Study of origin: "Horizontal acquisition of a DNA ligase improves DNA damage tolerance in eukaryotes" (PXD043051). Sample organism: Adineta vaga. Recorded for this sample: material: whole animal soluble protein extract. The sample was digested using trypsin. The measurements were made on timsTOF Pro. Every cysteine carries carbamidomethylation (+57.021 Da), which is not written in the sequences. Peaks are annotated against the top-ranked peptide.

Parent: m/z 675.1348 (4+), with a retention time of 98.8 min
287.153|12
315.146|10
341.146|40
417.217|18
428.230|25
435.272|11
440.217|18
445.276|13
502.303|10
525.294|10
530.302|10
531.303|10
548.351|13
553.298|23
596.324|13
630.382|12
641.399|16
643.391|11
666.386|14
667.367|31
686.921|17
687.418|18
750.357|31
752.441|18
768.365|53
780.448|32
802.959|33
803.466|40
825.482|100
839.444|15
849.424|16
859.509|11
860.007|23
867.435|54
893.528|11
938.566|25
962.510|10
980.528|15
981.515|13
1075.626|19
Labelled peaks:
- 287.153: a(2)
- 315.146: b(2)
- 341.146: int. PAGD
- 417.217: int. TMIA
- 428.230: b(3)
- 435.272: int. IAIH
- 440.217: int. PAGDV
- 445.276: y(4)
- 553.298: int. PAGDVL
- 596.324: b(5)
- 630.382: y(12)++
- 641.399: y(6)
- 686.921: y(13)++
- 687.418: y(13)++ M+1
- 750.357: b(7)-H2O
- 752.441: y(14)++
- 768.365: b(7)
- 802.959: y(15)++
- 803.466: y(15)++ M+1
- 825.482: y(8)
- 839.444: a(8)
- 849.424: b(8)-H2O
- 859.509: y(16)++
- 867.435: b(8)
- 938.566: y(9)
- 962.510: b(9)-H2O
- 980.528: b(9)
- 1075.626: y(10)
Proposed peptide: QWLPAGDVLLTMIAIHLPSPVVAQK
Estimated confidence: 99%
Error: +0.5 ppm
Intensity explained: 79%
Residues whose order the peaks leave open: Q1-W2, P4-A5, G6-D7, A14-I15, P18-S19, P20-V21, V22-K25